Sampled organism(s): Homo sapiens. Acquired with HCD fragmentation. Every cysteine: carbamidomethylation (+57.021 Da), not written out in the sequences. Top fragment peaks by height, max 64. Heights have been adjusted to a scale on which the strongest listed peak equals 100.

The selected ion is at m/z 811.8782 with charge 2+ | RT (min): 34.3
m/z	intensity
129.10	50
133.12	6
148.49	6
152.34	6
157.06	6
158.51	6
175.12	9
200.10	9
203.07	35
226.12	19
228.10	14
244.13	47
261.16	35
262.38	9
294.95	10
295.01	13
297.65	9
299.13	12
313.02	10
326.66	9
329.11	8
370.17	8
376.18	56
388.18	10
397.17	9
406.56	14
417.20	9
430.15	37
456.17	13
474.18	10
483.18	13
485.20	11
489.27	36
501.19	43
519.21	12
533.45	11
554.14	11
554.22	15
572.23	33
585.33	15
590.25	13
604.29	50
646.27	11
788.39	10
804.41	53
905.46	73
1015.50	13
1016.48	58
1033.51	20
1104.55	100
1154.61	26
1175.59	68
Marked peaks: AQ internal (200.10), b2 (203.07), y2-NH3 (244.13), y2 (261.16), b4-H2O (329.11), y3 (376.18), AQTS internal (388.18), TSLD internal (417.20), b5-H2O (430.15), y4 (489.27), b6-H2O (501.19), b6 (519.21), b7-H2O (572.23), b7 (590.25), y5 (604.29), y7 (804.41), y8 (905.46), y9-H2O (1015.50), y9-NH3 (1016.48), y9 (1033.51), y10 (1104.55), y11 (1175.59)
Proposed peptide: SDSGTAAQTSLDIDKN
Confidence: confident, 99%
Also possible: none
Theoretical neutral mass: 1621.7431 Da
Mass error: -0.8 ppm
Matched intensity: 69%
Cleavages seen: 10 of 15